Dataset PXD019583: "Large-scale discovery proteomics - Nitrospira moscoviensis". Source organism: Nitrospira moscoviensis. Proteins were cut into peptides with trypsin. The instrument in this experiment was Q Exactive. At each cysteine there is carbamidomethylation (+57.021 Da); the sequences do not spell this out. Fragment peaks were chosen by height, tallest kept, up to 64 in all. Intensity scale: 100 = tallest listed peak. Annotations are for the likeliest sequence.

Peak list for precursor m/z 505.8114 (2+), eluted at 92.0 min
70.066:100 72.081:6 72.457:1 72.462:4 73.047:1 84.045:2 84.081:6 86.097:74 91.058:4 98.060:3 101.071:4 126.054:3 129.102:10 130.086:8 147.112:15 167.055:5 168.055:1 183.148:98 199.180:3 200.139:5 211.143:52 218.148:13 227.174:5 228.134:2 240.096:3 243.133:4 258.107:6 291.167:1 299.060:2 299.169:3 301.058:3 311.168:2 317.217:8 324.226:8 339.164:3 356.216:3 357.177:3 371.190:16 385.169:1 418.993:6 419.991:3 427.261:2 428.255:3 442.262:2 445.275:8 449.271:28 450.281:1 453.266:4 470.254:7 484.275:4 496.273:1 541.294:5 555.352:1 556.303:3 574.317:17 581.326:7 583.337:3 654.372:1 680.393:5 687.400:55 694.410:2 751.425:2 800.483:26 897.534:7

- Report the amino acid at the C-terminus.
  Lysine, written K.

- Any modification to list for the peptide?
  No, none to report.

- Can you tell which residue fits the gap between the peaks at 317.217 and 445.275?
  The gap comes to 128.058. The residue that fits is glutamine (Q), residue mass 128.059.

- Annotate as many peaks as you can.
  70.066 -> Imm-P, 72.081 -> Imm-V, 84.045 -> Imm-E-H2O, 84.081 -> Imm-K-NH3, 86.097 -> Imm-L/I, 101.071 -> Imm-Q, 129.102 -> y1-H2O, 130.086 -> y1-NH3, 147.112 -> y1, 183.148 -> a2, 199.180 -> internal-IL-CO, 200.139 -> y2-H2O, 211.143 -> b2, 218.148 -> y2, 227.174 -> internal-IL, 228.134 -> internal-QV, 240.096 -> internal-EQ-H2O, 243.133 -> internal-LE, 258.107 -> internal-EQ, 299.169 -> internal-QVA, 317.217 -> y3, 324.226 -> b3, 339.164 -> internal-EQV-H2O, 356.216 -> internal-ILE, 357.177 -> internal-EQV, 371.190 -> internal-LEQ, 427.261 -> y4-H2O, 445.275 -> y4, 449.271 -> y8++, 453.266 -> internal-PILE, 484.275 -> internal-ILEQ, 556.303 -> y5-H2O, 574.317 -> y5, 581.326 -> internal-PILEQ, 680.393 -> internal-PILEQV, 687.400 -> y6, 694.410 -> b6, 800.483 -> y7, 897.534 -> y8

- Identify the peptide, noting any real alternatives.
  LPILEQVAK
Conf.: 99%
Also possible: n/a

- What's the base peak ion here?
  Assignment for m/z 70.066: Imm-P, i.e. the immonium ion of proline.

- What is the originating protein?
  Chaperonin GroEL (groEL, A0A0K2G9S5), residues 233 to 241.

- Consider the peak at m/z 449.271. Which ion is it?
  What appears at m/z 449.271 is y8++, namely the last 8 residues (PILEQVAK), charge 2+.

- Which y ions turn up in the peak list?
  y1, y2, y3, y4, y5, y6, y7 and y8.